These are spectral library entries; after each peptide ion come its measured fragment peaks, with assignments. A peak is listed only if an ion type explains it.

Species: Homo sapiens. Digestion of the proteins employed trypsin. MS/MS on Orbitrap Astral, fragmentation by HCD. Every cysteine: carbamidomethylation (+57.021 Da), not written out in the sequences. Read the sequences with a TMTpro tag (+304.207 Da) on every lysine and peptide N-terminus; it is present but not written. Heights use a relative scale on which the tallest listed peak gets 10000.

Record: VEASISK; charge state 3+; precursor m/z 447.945
173.128 552 [internal SI-CO]; 201.124 256 [internal SI]; 269.679 194 [y(2)++]; 305.214 824 [cleaved tag]; 376.286 580 [a(1)]; 404.282 2520 [b(1)]; 451.320 3340 [y(1)]; 505.330 167 [a(2)];
520.337 227 [y(2)-H2O]; 533.326 2935 [b(2)]; 538.352 10000 [y(2)]; 576.365 469 [a(3)]; 604.362 2942 [b(3)]; 651.436 350 [y(3)]; 663.401 635 [a(4)]; 673.383 3418 [b(4)-H2O];
691.394 3997 [b(4)]; 720.459 130 [y(4)-H2O]; 786.468 130 [b(5)-H2O]; 804.481 336 [b(5)]
ID confidence: 99%

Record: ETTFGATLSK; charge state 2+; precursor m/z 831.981
230.113 2375 [internal GAT]; 406.263 2555 [a(1)]; 434.260 9029 [b(1)]; 451.320 5907 [y(1)]; 507.311 2248 [a(2)]; 535.309 3105 [b(2)]; 538.349 10000 [y(2)]; 636.349 2013 [b(3)];
651.444 4792 [y(3)]; 765.406 2557 [b(4)-H2O]; 840.436 2356 [b(5)]; 994.515 2210 [b(7)-H2O]
ID confidence: 99%